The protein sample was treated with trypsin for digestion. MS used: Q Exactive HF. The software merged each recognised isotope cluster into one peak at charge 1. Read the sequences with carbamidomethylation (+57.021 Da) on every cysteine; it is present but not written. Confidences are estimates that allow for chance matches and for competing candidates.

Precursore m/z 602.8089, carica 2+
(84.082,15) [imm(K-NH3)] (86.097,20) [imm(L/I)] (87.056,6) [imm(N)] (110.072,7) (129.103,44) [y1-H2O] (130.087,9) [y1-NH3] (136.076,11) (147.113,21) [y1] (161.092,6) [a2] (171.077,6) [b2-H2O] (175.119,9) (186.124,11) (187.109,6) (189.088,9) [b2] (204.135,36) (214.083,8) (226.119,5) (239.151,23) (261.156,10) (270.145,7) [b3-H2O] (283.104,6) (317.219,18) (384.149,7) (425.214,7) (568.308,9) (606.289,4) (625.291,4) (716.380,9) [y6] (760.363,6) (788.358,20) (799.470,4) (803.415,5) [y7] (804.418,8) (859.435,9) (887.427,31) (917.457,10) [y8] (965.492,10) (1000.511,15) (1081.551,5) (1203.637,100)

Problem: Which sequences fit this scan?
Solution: STVNSPELTEK
Match confidence: near certain, 99%

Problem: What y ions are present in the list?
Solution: y1, y6, y7 and y8.

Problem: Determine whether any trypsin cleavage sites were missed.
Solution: No missed cleavages.

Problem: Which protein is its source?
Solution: PX domain-containing protein (SMACR_06654, A0A8S8ZP50), residues 79 to 89.

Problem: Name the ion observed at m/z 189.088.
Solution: That peak, m/z 189.088, is b2: the first 2 residues (ST), charge 1+.